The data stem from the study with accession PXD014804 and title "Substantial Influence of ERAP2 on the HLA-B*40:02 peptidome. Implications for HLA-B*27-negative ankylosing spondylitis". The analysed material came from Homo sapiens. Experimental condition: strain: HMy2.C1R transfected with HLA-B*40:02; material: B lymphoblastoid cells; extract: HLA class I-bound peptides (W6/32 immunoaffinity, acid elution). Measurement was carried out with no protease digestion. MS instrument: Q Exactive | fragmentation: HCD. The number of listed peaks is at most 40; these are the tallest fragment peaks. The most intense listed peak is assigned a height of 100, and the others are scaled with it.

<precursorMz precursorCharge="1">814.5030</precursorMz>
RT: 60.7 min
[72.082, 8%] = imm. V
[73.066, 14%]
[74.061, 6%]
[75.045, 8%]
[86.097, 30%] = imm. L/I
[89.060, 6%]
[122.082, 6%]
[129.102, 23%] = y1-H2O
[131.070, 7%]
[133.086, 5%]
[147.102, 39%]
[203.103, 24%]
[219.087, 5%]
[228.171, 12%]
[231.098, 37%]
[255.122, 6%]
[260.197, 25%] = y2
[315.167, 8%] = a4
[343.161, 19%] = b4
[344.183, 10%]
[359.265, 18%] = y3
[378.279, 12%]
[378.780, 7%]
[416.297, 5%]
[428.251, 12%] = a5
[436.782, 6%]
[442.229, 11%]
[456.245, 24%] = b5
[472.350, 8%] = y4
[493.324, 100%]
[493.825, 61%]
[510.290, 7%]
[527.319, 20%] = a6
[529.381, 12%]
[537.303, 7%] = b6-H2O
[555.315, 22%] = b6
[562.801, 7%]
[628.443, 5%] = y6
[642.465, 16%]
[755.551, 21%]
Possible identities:
- DAVGIVLK (70%)
- GEGVIVKI (15%)
More than one peptide fits the precursor and some of the fragments.
Measured neutral mass: 813.496 Da